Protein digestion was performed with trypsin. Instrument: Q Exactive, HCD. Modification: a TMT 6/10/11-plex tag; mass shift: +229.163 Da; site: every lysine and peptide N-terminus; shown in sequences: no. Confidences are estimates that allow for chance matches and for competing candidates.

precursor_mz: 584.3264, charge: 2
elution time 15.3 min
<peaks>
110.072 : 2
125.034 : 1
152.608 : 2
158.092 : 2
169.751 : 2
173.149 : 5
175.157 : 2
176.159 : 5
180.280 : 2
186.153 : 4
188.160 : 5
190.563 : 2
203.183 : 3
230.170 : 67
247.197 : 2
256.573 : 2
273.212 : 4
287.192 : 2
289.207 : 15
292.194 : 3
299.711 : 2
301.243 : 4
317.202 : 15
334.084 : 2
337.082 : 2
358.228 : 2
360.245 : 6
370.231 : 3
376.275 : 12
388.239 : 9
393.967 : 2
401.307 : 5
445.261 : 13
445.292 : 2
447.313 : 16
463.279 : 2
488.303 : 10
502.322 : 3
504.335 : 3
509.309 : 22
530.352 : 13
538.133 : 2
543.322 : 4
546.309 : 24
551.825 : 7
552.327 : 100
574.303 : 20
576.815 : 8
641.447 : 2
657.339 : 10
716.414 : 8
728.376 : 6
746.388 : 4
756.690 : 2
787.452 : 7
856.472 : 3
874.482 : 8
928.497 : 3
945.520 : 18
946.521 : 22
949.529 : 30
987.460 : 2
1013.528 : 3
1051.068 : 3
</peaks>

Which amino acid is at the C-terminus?
Lysine, K.

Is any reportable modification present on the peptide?
Yes, as follows: oxidation on M5.

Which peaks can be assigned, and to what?
230.170 intact tag, 289.207 a1, 317.202 b1, 360.245 a2, 370.231 b2-H2O, 376.275 y1, 388.239 b2, 445.261 b3, 447.313 y2, 530.352 y3-CH4SO, 546.309 a4, 552.327 precursor-CH4SO 2+, 574.303 b4, 657.339 b5-CH4SO, 716.414 y5-CH4SO, 728.376 b6-CH4SO, 787.452 y6-CH4SO

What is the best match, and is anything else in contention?
SAGEM[Oxidation]AK (prob. 98%)

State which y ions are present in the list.
y1 and y2.

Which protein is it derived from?
Uncharacterized protein (KIW84_015425, A0A9D5BQR4, Pisum sativum), residues 282 to 288; the same sequence is also encoded elsewhere (other genes: 1).